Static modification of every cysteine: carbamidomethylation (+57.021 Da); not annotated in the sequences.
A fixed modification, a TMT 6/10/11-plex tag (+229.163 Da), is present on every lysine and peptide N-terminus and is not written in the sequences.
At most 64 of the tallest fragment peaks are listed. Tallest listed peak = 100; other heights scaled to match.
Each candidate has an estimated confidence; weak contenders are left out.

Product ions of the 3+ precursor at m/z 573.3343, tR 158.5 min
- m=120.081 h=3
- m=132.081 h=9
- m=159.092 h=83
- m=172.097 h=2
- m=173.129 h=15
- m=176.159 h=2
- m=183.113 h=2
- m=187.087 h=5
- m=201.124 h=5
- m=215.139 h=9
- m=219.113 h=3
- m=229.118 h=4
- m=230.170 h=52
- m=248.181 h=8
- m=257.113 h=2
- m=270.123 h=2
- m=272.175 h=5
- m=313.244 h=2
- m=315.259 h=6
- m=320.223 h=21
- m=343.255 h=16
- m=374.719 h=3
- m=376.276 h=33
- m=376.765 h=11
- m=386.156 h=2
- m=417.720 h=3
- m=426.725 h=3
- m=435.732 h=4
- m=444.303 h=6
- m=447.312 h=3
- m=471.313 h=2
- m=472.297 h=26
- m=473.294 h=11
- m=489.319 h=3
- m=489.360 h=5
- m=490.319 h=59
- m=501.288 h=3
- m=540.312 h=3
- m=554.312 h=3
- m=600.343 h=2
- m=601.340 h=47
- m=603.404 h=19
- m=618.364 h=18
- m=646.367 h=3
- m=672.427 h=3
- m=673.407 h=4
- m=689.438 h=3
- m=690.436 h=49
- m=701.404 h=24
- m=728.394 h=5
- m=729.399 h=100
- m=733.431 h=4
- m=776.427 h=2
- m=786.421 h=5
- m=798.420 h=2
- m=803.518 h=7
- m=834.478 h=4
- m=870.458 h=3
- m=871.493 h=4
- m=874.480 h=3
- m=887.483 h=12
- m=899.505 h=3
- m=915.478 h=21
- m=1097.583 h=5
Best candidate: LEEQWLSLNK
Estimated confidence: high, 99%
Mods: only the fixed ones | Error: -0.3 ppm | Matched intensity: 77% | Protein: Nesprin-2 (SYNE2, Q8WXH0) | Taxon: Homo sapiens | Precursor neutral mass: 1716.981 Da | Order not shown by the fragments: none
Labelled peaks:
729.40  b4
159.09  imm(W)
490.32  y2
230.17  tag ion
690.44  y4
601.34  b3
376.28  y1
472.30  b2
701.40  a4
915.48  b5
603.40  y3
343.26  b1
173.13  int LS-CO
887.48  a5
473.29  y2-NH3
803.52  y5
444.30  a2
315.26  a1
1097.58  b7-H2O
201.12  int LS
673.41  y4-NH3
672.43  y4-H2O
183.11  int LS-H2O

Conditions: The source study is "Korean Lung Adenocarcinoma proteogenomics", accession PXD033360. Taxon: Homo sapiens. Experimental condition: material: lung tissue; clinical group: never-smoker lung adenocarcinoma without EGFR or ALK alteration; extract: tryptic peptides, high-pH reversed-phase fraction, global proteome; fraction: 5. The digestion used trypsin. Peptides were fragmented with HCD and the spectra were recorded on Q Exactive.